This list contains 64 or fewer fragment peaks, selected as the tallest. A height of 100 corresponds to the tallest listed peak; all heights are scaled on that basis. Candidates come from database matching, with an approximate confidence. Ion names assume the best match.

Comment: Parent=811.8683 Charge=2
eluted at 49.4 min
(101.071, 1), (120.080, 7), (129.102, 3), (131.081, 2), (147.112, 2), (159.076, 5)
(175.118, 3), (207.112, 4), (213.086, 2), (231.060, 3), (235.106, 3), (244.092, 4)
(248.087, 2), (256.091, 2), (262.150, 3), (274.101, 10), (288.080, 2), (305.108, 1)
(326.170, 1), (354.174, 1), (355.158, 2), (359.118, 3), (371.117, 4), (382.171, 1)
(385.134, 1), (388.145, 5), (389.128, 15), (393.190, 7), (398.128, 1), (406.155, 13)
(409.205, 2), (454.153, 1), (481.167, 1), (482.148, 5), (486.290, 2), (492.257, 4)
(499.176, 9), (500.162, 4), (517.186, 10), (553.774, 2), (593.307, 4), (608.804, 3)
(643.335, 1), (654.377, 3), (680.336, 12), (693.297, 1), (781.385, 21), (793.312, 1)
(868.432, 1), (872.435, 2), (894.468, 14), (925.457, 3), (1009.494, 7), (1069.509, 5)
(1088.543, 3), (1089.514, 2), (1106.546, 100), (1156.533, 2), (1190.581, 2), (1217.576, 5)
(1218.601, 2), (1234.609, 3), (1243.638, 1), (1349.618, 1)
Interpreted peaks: 175.118 y1 | 262.150 y2 | 393.190 y3 | 492.257 y4 | 593.307 y5 | 680.336 y6 | 781.385 y7 | 894.468 y8 | 1009.494 y9 | 1106.546 y10 | 553.774 y10^2+ | 1234.609 y11 | 1349.618 y12 | 159.076 b2 | 274.101 b3 | 389.128 b4 | 517.186 b5 | 1088.543 y10-H2O | 1089.514 y10-NH3 | 1217.576 y11-NH3 | 608.804 y11-H2O^2+ | 256.091 b3-H2O | 371.117 b4-H2O | 499.176 b5-H2O | 500.162 b5-NH3 | 131.081 a2 | 213.086 PD internal | 231.060 DD internal | 244.092 DQ internal | 288.080 GDD internal | 326.170 PDL internal | 359.118 DDQ internal | 101.071 immonium Q
Ranked matches:
* TGDDQPDLTSTVMSR [99%]
Modified residues: none
Share of listed intensity explained: 76%
Backbone bonds with an ion: 13 of 14
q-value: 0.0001
Protein: Phosphate acetyltransferase (pta, Q9KT08)
Position in protein: 45-59
Protein's organism: Vibrio cholerae
Observed mass: 1621.722 Da
Residues the ladder does not order: T1-G2

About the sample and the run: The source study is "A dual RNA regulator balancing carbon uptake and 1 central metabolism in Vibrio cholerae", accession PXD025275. Biological source: Vibrio cholerae O1 biovar El Tor str. N16961. Sample details: material: cell lysate immunoprecipitate; genotype: wild type with SPA-tagged vcdP over-expression plasmid; treatment: anti-FLAG pull-down; medium: LB; time: mid-log phase. Peptides were generated by digestion with trypsin. The fragmentation method was HCD, and the measurements were made on Q Exactive Plus.